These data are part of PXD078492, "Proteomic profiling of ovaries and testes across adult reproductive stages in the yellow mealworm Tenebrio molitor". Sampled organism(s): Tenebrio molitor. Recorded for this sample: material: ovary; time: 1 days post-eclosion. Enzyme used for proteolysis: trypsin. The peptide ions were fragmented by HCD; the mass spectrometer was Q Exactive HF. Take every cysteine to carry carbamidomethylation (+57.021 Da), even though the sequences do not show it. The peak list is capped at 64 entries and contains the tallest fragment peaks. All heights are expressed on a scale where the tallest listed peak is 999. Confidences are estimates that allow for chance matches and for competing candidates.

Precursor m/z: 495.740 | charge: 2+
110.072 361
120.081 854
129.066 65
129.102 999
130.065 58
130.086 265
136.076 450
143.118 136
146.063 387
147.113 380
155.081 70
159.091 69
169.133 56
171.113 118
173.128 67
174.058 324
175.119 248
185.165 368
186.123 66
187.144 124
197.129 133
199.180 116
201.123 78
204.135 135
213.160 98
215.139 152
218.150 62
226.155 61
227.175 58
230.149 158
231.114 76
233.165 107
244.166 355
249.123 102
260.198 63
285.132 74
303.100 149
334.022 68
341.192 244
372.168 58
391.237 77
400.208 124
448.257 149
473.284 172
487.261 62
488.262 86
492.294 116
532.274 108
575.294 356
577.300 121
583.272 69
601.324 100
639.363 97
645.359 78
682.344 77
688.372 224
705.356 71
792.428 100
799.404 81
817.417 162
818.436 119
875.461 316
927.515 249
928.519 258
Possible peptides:
1. (+42.01)-MEISFHGK (very strong)
Elemental formula: C44H67N11O13S; Monoisotopic mass: 989.4641 Da; Intensity explained: 47%; Source protein: Death domain-containing protein (GEV33_011212, A0A8J6L931); Position in protein: 1-8; Taxon: Tenebrio molitor
Labelled peaks: 110.072 imm H, 120.081 imm F, 129.102 y(1)-H2O, 130.086 y(1)-NH3, 146.063 a(1), 147.113 y(1), 174.058 b(1), 186.123 y(2)-H2O, 204.135 y(2), 303.100 b(2), 341.192 y(3), 372.168 internal-SFH, 400.208 y(7)-H2O^2, 488.262 y(4), 575.294 y(5), 688.372 y(6), 799.404 y(7)-H2O, 817.417 y(7)